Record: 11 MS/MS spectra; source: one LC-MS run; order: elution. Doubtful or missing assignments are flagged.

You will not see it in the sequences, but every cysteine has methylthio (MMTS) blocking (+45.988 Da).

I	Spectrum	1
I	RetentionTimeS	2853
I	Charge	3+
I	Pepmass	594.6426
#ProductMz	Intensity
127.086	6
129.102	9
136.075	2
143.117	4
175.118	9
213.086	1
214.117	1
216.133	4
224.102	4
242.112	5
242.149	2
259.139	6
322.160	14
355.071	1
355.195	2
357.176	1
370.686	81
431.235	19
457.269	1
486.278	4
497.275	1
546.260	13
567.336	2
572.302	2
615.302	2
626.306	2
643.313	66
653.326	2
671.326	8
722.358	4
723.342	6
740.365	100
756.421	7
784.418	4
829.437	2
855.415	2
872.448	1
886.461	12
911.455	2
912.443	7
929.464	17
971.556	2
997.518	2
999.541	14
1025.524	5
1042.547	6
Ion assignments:
- y1, 175.118
- y3, 431.235
- y4, 546.260
- y5, 643.313
- y5²⁺, 322.160
- y6, 740.365
- y6²⁺, 370.686
- b2, 216.133
- b5, 572.302
- b7, 872.448
- b8, 929.464
- b9, 1042.547
- y6-H2O, 722.358
- y6-NH3, 723.342
- b7-NH3, 855.415
- b8-H2O, 911.455
- b8-NH3, 912.443
- b9-NH3, 1025.524
- internal PD, 213.086
- internal IQ, 242.149
- internal IQD, 357.176
Peptide: SKIQDK(+43.01)EGIPPDQQR
Conf.: 0.40
Alternative assignments: (+43.01)-SKIQDKEGIPPDQQR (confidence 0.30); SK(+43.01)IQDKEGIPPDQQR (confidence 0.15)

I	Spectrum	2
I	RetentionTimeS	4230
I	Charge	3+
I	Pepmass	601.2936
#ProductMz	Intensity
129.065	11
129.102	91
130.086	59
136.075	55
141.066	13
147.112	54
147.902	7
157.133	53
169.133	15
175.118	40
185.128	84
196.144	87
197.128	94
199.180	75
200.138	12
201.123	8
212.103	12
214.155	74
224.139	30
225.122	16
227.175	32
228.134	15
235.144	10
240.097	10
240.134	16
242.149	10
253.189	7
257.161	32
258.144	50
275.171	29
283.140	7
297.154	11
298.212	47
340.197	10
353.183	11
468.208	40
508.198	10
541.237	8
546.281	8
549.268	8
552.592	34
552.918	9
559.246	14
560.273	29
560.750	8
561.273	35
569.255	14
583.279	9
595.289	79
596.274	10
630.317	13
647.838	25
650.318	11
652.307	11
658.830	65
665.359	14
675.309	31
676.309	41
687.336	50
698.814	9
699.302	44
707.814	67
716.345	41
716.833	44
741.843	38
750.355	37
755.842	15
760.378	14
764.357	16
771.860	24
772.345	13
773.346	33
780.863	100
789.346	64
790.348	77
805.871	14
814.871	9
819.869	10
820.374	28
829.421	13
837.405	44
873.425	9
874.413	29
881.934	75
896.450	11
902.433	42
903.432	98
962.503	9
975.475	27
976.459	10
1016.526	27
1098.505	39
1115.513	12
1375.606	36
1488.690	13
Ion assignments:
- y1, 147.112
- y2, 275.171
- y5, 665.359
- y10²⁺, 630.317
- y11²⁺, 658.830
- y12²⁺, 716.345
- y13²⁺, 780.863
- y14²⁺, 837.405
- b2, 242.149
- b10²⁺, 569.255
- b12²⁺, 707.814
- b13²⁺, 764.357
- y1-H2O, 129.102
- y1-NH3, 130.086
- y2-H2O, 257.161
- y2-NH3, 258.144
- y11-NH3²⁺, 650.318
- y13-H2O²⁺, 771.860
- y13-NH3²⁺, 772.345
- b2-H2O, 224.139
- b2-NH3, 225.122
- b3-H2O, 353.183
- b4-H2O, 468.208
- b8-NH3, 896.450
- b10-NH3²⁺, 560.750
- b12-H2O²⁺, 698.814
- b12-NH3²⁺, 699.302
- b13-NH3²⁺, 755.842
- b14-NH3²⁺, 819.869
- a2, 214.155
- precursor-H2O³⁺, 595.289
- Y immonium, 136.075
Peptide: QLEDGRTLSDYNIQK, carrying a sodium ion in place of a proton (+21.982 Da) at an undetermined site
Conf.: 0.90

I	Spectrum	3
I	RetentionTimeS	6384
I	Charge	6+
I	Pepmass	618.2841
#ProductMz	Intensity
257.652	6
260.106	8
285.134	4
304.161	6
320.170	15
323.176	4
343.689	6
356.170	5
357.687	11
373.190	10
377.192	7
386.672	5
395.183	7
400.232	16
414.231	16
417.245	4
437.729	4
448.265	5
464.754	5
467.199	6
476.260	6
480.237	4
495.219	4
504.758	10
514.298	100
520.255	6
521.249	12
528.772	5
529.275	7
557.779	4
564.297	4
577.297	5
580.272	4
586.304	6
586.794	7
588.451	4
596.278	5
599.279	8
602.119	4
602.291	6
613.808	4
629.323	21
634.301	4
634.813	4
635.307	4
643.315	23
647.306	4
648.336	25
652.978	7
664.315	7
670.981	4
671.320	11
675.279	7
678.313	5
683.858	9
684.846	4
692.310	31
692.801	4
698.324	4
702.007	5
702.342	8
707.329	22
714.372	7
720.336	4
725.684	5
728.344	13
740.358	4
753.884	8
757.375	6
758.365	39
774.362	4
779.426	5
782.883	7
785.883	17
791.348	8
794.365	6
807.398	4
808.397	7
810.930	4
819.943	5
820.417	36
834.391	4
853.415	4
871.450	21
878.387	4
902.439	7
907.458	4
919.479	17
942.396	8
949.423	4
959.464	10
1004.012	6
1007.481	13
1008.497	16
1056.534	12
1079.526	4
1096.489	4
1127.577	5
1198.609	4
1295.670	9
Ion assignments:
- y2, 304.161
- y3, 417.245
- y4, 514.298
- y4²⁺, 257.652
- y5, 629.323
- y6, 758.365
- y7, 871.450
- y8, 1008.497
- y8²⁺, 504.758
- y10²⁺, 613.808
- y11²⁺, 671.320
- y12²⁺, 728.344
- y14²⁺, 853.415
- y16³⁺, 652.978
- y17³⁺, 702.007
- y18³⁺, 725.684
- b5, 675.279
- b12²⁺, 692.310
- y6-H2O, 740.358
- b3-H3PO4, 320.170
- b4-H3PO4, 448.265
- b6-H3PO4, 714.372
- b6-H3PO4²⁺, 357.687
- b7-H3PO4²⁺, 414.231
- b8-H3PO4²⁺, 464.754
- b9-H3PO4²⁺, 529.275
- b10-H3PO4²⁺, 557.779
- b12-H3PO4²⁺, 643.315
- internal FH, 285.134
- internal AFH, 356.170
- internal HIED, 495.219
- y17³⁺+i, 702.342
Peptide: S(+79.97)LHKEHLTEGGNM(+15.99)AFHNHLNDFAHIEDPLER
Conf.: 0.80

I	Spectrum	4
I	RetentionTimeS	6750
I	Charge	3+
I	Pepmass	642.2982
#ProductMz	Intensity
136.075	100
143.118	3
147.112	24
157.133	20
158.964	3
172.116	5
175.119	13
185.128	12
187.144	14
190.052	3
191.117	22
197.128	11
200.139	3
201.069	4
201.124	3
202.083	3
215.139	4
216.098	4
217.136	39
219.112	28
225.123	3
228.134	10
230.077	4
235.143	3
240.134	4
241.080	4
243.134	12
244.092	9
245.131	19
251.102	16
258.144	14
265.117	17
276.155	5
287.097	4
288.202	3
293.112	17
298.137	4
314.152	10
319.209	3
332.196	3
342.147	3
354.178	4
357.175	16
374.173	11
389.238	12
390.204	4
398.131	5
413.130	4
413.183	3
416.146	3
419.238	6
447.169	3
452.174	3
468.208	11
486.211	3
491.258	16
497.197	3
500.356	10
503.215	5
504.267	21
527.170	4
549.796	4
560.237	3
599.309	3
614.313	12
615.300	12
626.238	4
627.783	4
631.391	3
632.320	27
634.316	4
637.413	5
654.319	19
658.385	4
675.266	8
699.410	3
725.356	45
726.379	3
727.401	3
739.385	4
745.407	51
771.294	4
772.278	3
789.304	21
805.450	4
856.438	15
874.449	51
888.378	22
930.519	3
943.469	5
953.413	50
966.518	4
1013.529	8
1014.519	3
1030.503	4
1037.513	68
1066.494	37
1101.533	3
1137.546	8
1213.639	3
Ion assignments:
- y1, 147.112
- y2, 276.155
- y3, 389.238
- y4, 504.267
- y5, 632.320
- y6, 745.407
- y7, 874.449
- y8, 1037.513
- b2, 245.131
- b3, 374.173
- b4, 503.215
- b5, 560.237
- b6, 675.266
- b7, 789.304
- b8, 888.378
- y2-H2O, 258.144
- y5-H2O, 614.313
- y5-NH3, 615.300
- y6-H2O, 727.401
- y7-H2O, 856.438
- b7-H2O, 771.294
- b7-NH3, 772.278
- a2, 217.136
- internal N(+0.98)N-CO, 202.083
- internal LE-CO, 215.139
- internal QD-CO, 216.098
- internal LE-H2O, 225.123
- internal N(+0.98)N, 230.077
- internal LE, 243.134
- internal QD, 244.092
- internal YE-CO, 265.117
- internal GN(+0.98)N, 287.097
- internal YE, 293.112
- internal IQD, 357.175
- Y immonium, 136.075
Peptide: MLEEGN(+0.98)NVYEIQDLEK
Conf.: 0.85
Alternative assignments: MLEEGNN(+0.98)VYEIQDLEK (confidence 0.10)

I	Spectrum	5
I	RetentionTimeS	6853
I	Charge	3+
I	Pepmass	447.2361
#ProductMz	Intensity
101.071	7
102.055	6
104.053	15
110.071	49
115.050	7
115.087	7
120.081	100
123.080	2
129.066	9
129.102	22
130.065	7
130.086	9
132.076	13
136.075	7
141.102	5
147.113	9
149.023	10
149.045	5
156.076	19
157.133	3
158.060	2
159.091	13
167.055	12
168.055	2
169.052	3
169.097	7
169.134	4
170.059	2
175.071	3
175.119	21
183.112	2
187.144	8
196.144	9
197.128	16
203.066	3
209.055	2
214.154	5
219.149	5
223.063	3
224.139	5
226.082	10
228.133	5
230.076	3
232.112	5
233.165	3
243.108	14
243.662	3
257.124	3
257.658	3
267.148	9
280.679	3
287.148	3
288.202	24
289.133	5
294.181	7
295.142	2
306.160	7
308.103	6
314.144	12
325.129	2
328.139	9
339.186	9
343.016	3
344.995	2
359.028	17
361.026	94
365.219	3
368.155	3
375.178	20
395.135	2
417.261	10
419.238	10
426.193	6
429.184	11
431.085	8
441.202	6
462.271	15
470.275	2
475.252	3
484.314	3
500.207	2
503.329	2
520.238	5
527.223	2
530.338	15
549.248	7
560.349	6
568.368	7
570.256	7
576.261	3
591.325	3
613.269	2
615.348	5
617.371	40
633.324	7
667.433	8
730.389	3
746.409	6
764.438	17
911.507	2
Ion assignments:
- y1, 175.119
- y2, 288.202
- y3, 530.338
- y4, 617.371
- y5, 764.438
- y6, 911.507
- b2, 243.108
- b3, 429.184
- b2-NH3, 226.082
- Q immonium, 101.071
- F immonium, 120.081
- W immonium, 159.091
Peptide: NQWFFSK(+114.04)LR
Conf.: 0.90

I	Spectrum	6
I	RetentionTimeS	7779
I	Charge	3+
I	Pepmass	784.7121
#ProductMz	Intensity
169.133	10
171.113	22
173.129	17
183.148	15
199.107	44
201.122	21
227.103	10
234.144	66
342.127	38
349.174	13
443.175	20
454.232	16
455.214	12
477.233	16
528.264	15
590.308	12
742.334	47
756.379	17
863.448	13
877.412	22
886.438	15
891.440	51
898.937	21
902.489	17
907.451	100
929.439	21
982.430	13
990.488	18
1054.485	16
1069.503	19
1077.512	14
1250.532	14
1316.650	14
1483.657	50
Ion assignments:
- y2, 234.144
- y3, 349.174
- y4, 477.233
- y5, 590.308
- y8, 907.451
- y8²⁺, 454.232
- y13, 1483.657
- y13²⁺, 742.334
- y16²⁺, 898.937
- y19²⁺, 1077.512
- b2, 199.107
- b4, 443.175
- b7, 756.379
- b12, 1316.650
- a2, 171.113
- internal IS-CO, 173.129
- internal IS, 201.122
- internal PE, 227.103
- internal PED, 342.127
- internal PEDI, 455.214
Peptide: TPEDISILPVNDEPGYLQDSK plus a sodium ion in place of a proton (+21.982 Da), site not determined
Conf.: 0.90

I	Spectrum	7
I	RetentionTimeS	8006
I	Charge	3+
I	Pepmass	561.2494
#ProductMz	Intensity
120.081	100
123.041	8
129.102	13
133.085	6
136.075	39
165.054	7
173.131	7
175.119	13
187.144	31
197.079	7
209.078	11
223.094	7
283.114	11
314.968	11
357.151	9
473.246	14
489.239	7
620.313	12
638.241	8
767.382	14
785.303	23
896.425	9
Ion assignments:
- y1, 175.119
- y4, 489.239
- y5, 638.241
- y6, 785.303
- b4, 473.246
- b5, 620.313
- b6, 767.382
- b7, 896.425
- F immonium, 120.081
Peptide: RTNTFFEFCNAER with an M+1 precursor
Conf.: 0.99

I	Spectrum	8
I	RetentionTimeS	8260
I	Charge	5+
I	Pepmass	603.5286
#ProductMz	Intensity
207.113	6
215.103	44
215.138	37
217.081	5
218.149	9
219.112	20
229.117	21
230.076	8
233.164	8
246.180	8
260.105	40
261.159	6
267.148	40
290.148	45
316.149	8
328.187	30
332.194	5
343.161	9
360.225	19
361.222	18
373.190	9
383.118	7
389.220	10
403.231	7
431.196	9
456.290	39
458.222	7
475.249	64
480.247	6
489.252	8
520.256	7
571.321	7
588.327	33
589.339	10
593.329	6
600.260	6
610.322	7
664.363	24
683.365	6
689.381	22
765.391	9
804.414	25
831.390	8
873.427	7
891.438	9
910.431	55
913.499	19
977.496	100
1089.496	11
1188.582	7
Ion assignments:
- y2, 246.180
- y3, 360.225
- y4, 475.249
- y5, 588.327
- y6, 689.381
- y7, 804.414
- y8, 891.438
- b2, 260.105
- b3, 373.190
- b4, 520.256
- y4-NH3, 458.222
- y8-H2O, 873.427
- y10-H2O, 1089.496
- internal VES, 316.149
- internal IDN, 343.161
- internal QIF, 389.220
Peptide: MQIFVKTLTGKTITLEVESSDTIDNVK with an M+3 precursor
Conf.: 0.90

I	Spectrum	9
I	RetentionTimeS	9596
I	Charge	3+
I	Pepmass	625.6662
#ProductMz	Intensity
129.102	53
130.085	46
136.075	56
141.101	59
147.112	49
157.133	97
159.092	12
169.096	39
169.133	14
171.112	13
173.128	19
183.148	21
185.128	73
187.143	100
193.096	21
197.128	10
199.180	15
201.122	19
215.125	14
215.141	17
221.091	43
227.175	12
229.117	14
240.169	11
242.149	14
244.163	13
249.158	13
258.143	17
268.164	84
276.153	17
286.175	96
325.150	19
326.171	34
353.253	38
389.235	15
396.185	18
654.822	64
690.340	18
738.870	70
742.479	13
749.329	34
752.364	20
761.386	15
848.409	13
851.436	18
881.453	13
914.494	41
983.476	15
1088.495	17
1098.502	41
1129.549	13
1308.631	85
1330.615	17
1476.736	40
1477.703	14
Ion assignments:
- y1, 147.112
- y2, 276.153
- y3, 389.235
- y5, 690.340
- y6, 761.386
- y7, 848.409
- y9, 1098.502
- y11, 1308.631
- y11²⁺, 654.822
- y13, 1476.736
- y13²⁺, 738.870
- y16²⁺, 881.453
- b2, 185.128
- b3, 286.175
- b9, 914.494
- y1-H2O, 129.102
- y1-NH3, 130.085
- y2-H2O, 258.143
- b3-H2O, 268.164
- a2, 157.133
- internal PA-CO, 141.101
- internal PA, 169.096
- internal LS-CO, 173.128
- internal LS, 201.122
- internal DI, 229.117
- W immonium, 159.092
Peptide: LATLPAPLDLSAWDIEK with a sodium ion in place of a proton (+21.982 Da); the site is not settled
Conf.: 0.90

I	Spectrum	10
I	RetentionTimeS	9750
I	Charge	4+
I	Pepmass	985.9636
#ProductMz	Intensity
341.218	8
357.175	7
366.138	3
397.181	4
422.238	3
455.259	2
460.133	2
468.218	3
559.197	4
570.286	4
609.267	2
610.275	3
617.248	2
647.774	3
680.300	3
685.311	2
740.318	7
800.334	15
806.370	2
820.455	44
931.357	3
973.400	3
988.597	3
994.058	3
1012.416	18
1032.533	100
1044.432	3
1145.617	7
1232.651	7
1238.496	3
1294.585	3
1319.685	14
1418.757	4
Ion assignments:
- y4, 422.238
- y8, 820.455
- y10, 1032.533
- y11, 1145.617
- y12, 1232.651
- y13, 1319.685
- y14, 1418.757
- b3, 341.218
- b4, 455.259
- b5, 570.286
- b6, 685.311
- b7, 800.334
- b9, 1012.416
- internal IDQ, 357.175
- internal PNAN, 397.181
- internal PNANA, 468.218
Peptide: IQVNDDDPDPNANAANGSDEIDQLVSSLPDPSTLAGFK with an M+1 precursor
Conf.: 0.45
Alternative assignments: IQVNDDDPDPNANAAN(+0.98)GSDEIDQLVSSLPDPSTLAGFK (confidence 0.40)

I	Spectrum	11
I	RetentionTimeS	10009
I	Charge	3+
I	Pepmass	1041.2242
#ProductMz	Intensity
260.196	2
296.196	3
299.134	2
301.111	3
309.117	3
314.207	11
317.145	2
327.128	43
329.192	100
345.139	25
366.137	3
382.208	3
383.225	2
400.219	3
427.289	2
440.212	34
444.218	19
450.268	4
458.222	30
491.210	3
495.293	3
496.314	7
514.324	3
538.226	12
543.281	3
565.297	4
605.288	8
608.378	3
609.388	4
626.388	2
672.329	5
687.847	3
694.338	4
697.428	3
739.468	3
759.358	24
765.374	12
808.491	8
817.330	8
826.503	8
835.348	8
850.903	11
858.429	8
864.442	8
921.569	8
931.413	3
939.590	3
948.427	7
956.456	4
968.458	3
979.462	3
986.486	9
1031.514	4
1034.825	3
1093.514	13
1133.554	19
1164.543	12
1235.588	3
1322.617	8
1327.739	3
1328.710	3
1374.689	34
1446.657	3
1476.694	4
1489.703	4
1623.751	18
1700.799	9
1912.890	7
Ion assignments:
- y2, 260.196
- y3, 450.268
- y4, 565.297
- y5, 694.338
- y6, 765.374
- y7, 864.442
- y8, 979.462
- y9, 1093.514
- y10, 1164.543
- y12, 1374.689
- y12²⁺, 687.847
- y13, 1489.703
- y15, 1700.799
- y15²⁺, 850.903
- y17²⁺, 956.456
- b3, 314.207
- b4, 427.289
- b5, 514.324
- b8, 826.503
- b9, 939.590
- b3-H2O, 296.196
- b5-H2O, 496.314
- b6-H2O, 609.388
- b8-H2O, 808.491
- b9-H2O, 921.569
- internal SPN, 299.134
- internal AND, 301.111
- internal PND, 327.128
- internal SIQA, 400.219
- internal NDPL, 440.212
- internal PNPND, 538.226
Peptide: TVLLSIQALLASPNPNDPLANDVAEDW(+3.99)IK
Conf.: 0.90

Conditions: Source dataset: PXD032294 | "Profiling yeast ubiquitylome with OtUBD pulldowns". Sample source (organism): Saccharomyces cerevisiae. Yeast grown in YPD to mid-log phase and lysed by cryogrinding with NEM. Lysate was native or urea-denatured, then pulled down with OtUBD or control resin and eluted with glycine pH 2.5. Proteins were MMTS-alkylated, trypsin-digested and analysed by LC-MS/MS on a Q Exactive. Conditions of this sample: material: whole cell lysate, affinity pulldown eluate; medium: YPD; time: mid-exponential phase. Enzyme used for proteolysis: trypsin. The mass spectrometer was Q Exactive.